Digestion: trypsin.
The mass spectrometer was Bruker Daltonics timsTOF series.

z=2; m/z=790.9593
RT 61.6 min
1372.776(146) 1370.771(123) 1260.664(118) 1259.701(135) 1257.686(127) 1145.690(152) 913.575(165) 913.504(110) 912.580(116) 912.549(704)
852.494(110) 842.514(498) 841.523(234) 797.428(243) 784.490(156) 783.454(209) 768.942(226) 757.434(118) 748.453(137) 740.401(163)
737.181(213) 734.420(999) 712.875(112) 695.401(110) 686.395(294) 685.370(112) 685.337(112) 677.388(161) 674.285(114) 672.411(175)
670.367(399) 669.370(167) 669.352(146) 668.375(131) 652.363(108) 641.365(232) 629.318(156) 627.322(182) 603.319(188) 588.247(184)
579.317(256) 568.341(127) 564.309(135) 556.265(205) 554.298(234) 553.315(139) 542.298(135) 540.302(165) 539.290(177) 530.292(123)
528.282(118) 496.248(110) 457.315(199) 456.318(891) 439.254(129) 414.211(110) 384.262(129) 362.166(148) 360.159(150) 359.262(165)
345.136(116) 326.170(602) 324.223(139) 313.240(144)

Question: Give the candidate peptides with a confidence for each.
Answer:
- IPLDMVAGLNTPLVK (prob. 99%)

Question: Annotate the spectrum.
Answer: 359.262 y3, 456.318 y4, 784.490 y7, 841.523 y8, 912.549 y9, 1257.686 y12, 1370.771 y13, 734.420 y14^2, 324.223 b3, 439.254 b4, 669.370 b6, 740.401 b7, 797.428 b8, 677.388 y13-NH3^2, 641.365 a6, 326.170 internal-PLD, 360.159 internal-LDM

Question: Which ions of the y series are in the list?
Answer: y3, y4, y7, y8, y9, y12, y13 and y14.

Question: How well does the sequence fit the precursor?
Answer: Compared with the calculated m/z (790.9577), the error amounts to +2.1 ppm.

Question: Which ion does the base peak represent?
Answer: Peak m/z 734.420 -> y14^2: the last 14 residues (PLDMVAGLNTPLVK), charge 2+.

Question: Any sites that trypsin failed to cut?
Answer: No missed cleavages.